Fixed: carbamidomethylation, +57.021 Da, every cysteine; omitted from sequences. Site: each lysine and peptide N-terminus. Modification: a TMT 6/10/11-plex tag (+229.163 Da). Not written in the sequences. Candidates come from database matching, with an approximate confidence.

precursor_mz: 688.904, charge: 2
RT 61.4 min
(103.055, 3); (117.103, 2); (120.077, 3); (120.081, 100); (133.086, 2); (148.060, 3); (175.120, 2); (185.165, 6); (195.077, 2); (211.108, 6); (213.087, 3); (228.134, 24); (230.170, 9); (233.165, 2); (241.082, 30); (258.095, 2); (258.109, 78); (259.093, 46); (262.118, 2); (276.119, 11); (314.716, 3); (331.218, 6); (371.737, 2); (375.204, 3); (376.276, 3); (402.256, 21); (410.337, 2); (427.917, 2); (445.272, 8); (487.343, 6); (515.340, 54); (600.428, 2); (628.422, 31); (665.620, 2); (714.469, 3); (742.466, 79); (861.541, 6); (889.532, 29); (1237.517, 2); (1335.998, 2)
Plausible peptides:
  TALINFLVQE, confident
Elemental formula: C61[13C]4H106N13[15N]O18
Intensity explained: 85%
Protein: Probable leucine--tRNA ligase, mitochondrial (Lars2, Q8VDC0)
Location: 893-902
Species: Mus musculus
Residues whose order the peaks leave open: L7-V8
Annotated peaks:
- y1, 148.060
- y2, 276.119
- b1, 331.218
- b2, 402.256
- b3, 515.340
- b4, 628.422
- b5, 742.466
- b6, 889.532
- y2-H2O, 258.109
- y2-NH3, 259.093
- a3, 487.343
- a4, 600.428
- a5, 714.469
- a6, 861.541
- int IN, 228.134
- int NF, 262.118
- int INF, 375.204
- immonium F, 120.081
- cleaved tag, 230.170

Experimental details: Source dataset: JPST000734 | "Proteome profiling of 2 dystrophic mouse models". The sample under study is from Mus musculus. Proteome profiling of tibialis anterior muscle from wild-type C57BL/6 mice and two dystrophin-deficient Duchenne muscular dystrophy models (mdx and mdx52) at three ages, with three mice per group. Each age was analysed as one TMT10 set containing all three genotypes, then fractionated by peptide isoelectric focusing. Muscle cryosections lysed in SDS, filter-aided digestion with trypsin, TMT10plex labelling, IPG-IEF pH 3.7-4.9 peptide fractionation; nanoLC C18 with DMSO/formic acid gradient, Q Exactive data-dependent top-5 HCD. Sample details: strain: C57BL/6 background; material: tibialis anterior muscle; health: mixed: healthy and Duchenne muscular dystrophy models; time: 16 weeks of age; multiplexed genotypes: wild type, mdx, mdx52 (3 mice each); fraction: IEF fraction 26. Protease used: trypsin. MS instrument: Q Exactive | fragmentation: HCD.